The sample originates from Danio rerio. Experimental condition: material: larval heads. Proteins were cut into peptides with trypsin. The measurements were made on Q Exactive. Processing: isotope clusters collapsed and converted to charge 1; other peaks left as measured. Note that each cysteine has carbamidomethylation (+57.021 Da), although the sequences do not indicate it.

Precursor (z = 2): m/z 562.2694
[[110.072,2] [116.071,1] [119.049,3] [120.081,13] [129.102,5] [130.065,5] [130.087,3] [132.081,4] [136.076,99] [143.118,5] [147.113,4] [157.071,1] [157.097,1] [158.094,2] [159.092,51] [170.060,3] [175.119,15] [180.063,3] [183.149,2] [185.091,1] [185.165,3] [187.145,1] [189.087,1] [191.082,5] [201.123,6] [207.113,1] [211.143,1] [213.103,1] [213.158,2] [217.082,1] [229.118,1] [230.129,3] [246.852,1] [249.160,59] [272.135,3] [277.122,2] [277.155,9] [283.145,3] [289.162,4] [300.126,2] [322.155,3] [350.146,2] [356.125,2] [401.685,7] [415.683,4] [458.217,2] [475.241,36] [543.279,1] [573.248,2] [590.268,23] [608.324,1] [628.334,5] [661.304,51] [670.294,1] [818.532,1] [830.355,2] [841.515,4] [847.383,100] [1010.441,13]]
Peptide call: IYWADWNR, probability 99%
Modified residues: none
Elemental formula: C54H70N14O13
Calculated monoisotopic mass: 1122.5247 Da
Error: -0.4 ppm
Share of listed intensity explained: 79%
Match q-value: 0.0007
Order taken from the database: none
Ion assignments:
y1+: 175.119
y2+: 289.162
y3+: 475.241
y4+: 590.268
y5+: 661.304
y6+: 847.383
y7+: 1010.441
b2+: 277.155
y1-NH3+: 158.094
y2-NH3+: 272.135
y3-NH3+: 458.217
y6-NH3+: 830.355
y6-NH3++: 415.683
a2+: 249.160
Imm-Y: 136.076
Imm-W: 159.092